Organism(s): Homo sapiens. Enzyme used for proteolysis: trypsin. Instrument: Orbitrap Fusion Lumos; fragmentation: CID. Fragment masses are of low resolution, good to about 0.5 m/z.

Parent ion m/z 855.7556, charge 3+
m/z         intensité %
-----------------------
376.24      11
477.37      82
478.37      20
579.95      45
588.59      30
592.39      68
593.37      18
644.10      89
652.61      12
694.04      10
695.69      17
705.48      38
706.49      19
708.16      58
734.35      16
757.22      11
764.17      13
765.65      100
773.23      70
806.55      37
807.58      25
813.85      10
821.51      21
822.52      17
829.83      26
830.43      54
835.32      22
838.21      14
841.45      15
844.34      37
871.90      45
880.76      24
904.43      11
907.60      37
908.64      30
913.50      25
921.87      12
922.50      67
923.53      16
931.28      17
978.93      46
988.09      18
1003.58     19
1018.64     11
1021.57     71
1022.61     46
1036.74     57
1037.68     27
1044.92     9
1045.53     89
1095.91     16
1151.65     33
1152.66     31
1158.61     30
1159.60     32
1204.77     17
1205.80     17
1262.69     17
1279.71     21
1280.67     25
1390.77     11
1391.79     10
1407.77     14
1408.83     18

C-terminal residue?
Lysine, i.e. K.

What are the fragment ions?
y1 376.24, y2 477.37, y2 iso1 478.37, b8++ 579.95, y3 592.39, y3 iso1 593.37, b9++ 644.10, y4 705.48, y4 iso1 706.49, b10++ 708.16, b4 734.35, b11++ 765.65, y11++ 773.23, y5 806.55, y5 iso1 807.58, b12++ 829.83, b13++ 880.76, b6-H2O 904.43, y6 907.60, b6 922.50, b6 iso1 923.53, b14++ 931.28, b7-H2O 1003.58, y7-H2O 1018.64, b7 1021.57, b7 iso1 1022.61, y7 1036.74, y7 iso1 1037.68, b16++ 1044.92, y8 1151.65, b8 1158.61, y9-NH3 1262.69, y9 1279.71, y10-NH3 1390.77, y10-NH3 iso1 1391.79, y10 1407.77

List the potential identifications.
(tmt)-ESC(cam)QSTVHQQDETTIDTK(tmt)
Match probability: 0.99